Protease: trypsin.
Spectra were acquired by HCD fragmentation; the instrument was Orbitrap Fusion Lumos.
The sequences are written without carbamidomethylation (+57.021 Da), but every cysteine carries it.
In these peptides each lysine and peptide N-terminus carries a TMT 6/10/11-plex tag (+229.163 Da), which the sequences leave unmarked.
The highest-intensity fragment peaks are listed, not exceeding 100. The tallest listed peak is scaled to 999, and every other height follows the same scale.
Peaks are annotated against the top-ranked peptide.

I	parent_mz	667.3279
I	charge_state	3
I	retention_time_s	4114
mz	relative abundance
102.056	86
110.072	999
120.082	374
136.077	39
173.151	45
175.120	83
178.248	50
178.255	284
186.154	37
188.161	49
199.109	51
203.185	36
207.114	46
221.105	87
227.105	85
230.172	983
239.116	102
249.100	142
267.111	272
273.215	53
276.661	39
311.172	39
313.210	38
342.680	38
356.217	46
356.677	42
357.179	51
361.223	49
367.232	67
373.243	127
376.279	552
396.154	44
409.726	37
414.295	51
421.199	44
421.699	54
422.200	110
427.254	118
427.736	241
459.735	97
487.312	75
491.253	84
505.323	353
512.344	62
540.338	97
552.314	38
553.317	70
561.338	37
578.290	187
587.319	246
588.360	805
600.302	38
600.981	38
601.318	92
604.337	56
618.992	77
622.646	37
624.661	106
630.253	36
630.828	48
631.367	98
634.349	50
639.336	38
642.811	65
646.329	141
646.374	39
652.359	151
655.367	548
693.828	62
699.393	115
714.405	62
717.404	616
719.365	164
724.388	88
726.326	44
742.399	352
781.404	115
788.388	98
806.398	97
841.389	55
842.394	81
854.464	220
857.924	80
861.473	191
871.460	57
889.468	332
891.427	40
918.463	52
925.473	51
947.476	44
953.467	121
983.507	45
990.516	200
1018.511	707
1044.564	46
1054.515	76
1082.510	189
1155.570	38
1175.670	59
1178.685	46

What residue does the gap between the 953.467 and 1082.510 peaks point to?
That is a gap of 129.043, so it matches glutamate (E) (residue mass 129.043).

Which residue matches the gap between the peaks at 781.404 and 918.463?
For a gap of 137.059, the match is histidine (H), with residue mass 137.059.

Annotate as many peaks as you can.
102.056 (imm. E); 110.072 (imm. H); 120.082 (imm. F); 230.172 (tag ion); 376.279 (y1); 396.154 (int EHE); 427.254 (b2-CH4SO); 427.736 (y5-CH4SO^2+); 459.735 (y5^2+); 487.312 (y2-H2O); 491.253 (b2); 505.323 (y2); 540.338 (b3-CH4SO); 588.360 (y3-CH4SO); 604.337 (b3); 634.349 (y3-H2O); 652.359 (y3); 655.367 (b4-CH4SO); 717.404 (y4-CH4SO); 719.365 (b4); 742.399 (b5-CH4SO); 781.404 (y4); 788.388 (b5-H2O); 806.398 (b5); 854.464 (y5-CH4SO); 889.468 (b6-CH4SO); 918.463 (y5); 925.473 (a6); 953.467 (b6); 983.507 (y6-CH4SO); 1018.511 (b7-CH4SO); 1054.515 (a7); 1082.510 (b7); 1155.570 (b8-CH4SO)

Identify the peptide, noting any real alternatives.
M[Oxidation]NLDSFEHEM[Oxidation]EK (confidence 99%)

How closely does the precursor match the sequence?
The calculated m/z is 667.3217, so the error is +9.3 ppm.

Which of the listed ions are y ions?
y1, y2, y3, y4 and y5.